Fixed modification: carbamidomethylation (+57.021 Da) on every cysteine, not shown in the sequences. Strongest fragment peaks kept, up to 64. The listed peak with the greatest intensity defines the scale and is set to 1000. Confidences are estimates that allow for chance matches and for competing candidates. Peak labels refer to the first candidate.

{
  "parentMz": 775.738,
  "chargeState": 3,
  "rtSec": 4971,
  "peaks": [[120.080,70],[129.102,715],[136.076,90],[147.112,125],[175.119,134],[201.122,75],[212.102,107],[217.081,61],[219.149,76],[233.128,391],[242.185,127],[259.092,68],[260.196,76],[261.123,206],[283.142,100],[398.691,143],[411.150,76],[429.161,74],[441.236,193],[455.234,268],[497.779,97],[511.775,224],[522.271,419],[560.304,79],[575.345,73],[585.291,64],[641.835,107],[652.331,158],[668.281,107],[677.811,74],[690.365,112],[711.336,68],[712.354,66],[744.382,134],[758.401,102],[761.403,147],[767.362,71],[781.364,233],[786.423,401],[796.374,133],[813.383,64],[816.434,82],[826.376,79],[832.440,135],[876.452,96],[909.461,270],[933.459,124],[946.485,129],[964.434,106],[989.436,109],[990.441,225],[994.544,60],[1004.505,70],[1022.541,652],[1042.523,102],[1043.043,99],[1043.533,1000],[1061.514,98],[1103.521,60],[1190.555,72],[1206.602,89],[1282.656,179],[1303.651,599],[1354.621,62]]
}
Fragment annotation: y1 147.11 | y2 260.20 | y5 575.35 | y6 690.37 | y7 761.40 | y8 832.44 | y9 946.49 | y10 1043.53 | y10 2+ 522.27 | y11 1206.60 | y12 1303.65 | y12 2+ 652.33 | b2 242.19 | b7 796.37 | b7 2+ 398.69 | b8 909.46 | b8 2+ 455.23 | b9 1022.54 | b9 2+ 511.78 | b10 2+ 560.30 | b11 1282.66 | b11 2+ 641.84 | y1-H2O 129.10 | y7-NH3 744.38 | a9 994.54 | int(PN) 212.10 | int(SE) 217.08 | int(PY-CO) 233.13 | int(PY) 261.12 | int(PNA) 283.14 | imm(Y) 136.08
Likeliest peptide: LKAGECHLIPYPNAADVSELK - 0.99
Calculated monoisotopic mass: 2324.1835 Da
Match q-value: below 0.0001

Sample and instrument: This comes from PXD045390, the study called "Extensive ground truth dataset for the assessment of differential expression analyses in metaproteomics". Protease: trypsin. Instrument used: Orbitrap Exploris 480. Fragmentation used: HCD.